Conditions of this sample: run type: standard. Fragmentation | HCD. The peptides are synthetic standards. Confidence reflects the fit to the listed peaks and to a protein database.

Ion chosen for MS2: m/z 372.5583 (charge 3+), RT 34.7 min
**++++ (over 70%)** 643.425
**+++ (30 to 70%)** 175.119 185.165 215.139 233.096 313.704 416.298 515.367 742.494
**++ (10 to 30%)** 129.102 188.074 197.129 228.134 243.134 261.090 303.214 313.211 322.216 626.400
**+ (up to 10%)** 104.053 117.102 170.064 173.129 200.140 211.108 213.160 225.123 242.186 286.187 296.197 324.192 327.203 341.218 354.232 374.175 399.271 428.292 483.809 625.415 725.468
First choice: MELVQVLKR
Posterior probability: 99%
Monoisotopic mass: 1114.6533 Da | Error: -0.2 ppm | Share of listed intensity explained: 84% | Order taken from the database: M1-E2
Annotation:
643.425 y5
515.367 y4
215.139 internal EL-CO
416.298 y3
175.119 y1
742.494 y6
185.165 internal LV-CO
233.096 a2
313.704 y5-NH3 2+
243.134 internal EL
626.400 y5-NH3
303.214 y2
228.134 internal VQ
261.090 b2
322.216 y5 2+
286.187 y2-NH3
213.160 internal LV
341.218 internal LVQ
225.123 internal EL-H2O
428.292 y7 2+
483.809 y8-H2O 2+
374.175 b3
399.271 y3-NH3
200.140 y3-NH3 2+
327.203 internal VQV
725.468 y6-NH3
242.186 internal LK
104.053 Imm-M